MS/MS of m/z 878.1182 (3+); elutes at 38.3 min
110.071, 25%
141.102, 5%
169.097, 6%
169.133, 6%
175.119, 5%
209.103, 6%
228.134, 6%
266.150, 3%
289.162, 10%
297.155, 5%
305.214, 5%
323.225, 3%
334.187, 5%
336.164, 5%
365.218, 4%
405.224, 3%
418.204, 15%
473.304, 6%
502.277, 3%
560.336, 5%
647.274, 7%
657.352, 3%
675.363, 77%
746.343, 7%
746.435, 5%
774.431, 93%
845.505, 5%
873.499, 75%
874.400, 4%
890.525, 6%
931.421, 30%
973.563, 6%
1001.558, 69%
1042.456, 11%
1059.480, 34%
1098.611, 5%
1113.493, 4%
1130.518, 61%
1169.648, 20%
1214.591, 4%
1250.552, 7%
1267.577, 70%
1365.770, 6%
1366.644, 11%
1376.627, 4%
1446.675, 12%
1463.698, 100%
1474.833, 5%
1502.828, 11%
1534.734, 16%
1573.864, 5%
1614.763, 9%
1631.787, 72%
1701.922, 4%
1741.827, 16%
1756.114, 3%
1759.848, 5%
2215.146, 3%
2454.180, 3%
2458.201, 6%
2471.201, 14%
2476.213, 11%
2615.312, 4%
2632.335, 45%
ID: (+304.21)-PASDVVQPAPVHAQGQVNDENR - 99%
Mods: a TMTpro tag on the N-terminus; Formula: C105[13C]7H179N33[15N]2O38; Monoisotopic mass: 2631.3326 Da; Precursor mass error: +0.1 ppm; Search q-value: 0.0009; Protein: LSM family member 14B (Lsm14b, A0A0G2JZY0); Protein positions: 328-349; Taxon: Rattus norvegicus; Order taken from the database: P1-A2, N18-D19
Labelled peaks: 175.119 (y1), 289.162 (y2), 418.204 (y3), 647.274 (y5), 746.343 (y6), 874.400 (y7), 931.421 (y8), 1059.480 (y9), 1130.518 (y10), 1267.577 (y11), 1366.644 (y12), 1463.698 (y13), 1534.734 (y14), 1631.787 (y15), 1759.848 (y16), 473.304 (b2), 560.336 (b3), 675.363 (b4), 774.431 (b5), 873.499 (b6), 1001.558 (b7), 1098.611 (b8), 1169.648 (b9), 1365.770 (b11), 1502.828 (b12), 1573.864 (b13), 1701.922 (b14), 2215.146 (b19), 1042.456 (y9-NH3), 1113.493 (y10-NH3), 1250.552 (y11-NH3), 1446.675 (y13-NH3), 1614.763 (y15-NH3), 1741.827 (y16-H2O), 657.352 (b4-H2O), 746.435 (a5), 845.505 (a6), 973.563 (a7), 1474.833 (a12), 2632.335 (precursor), 141.102 (internal-PA-CO), 169.097 (internal-PA), 209.103 (internal-HA), 228.134 (internal-VQ), 266.150 (internal-PAP), 297.155 (internal-QPA), 334.187 (internal-PVH), 365.218 (internal-PAPV), 405.224 (internal-APVH), 502.277 (internal-PAPVH), 110.071 (imm. H), 305.214 (cleaved tag)

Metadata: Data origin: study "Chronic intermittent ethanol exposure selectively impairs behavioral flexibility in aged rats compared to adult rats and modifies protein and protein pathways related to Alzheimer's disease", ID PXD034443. The sample material stems from Rattus norvegicus. Digested with trypsin. The mass spectrometer was Q Exactive HF.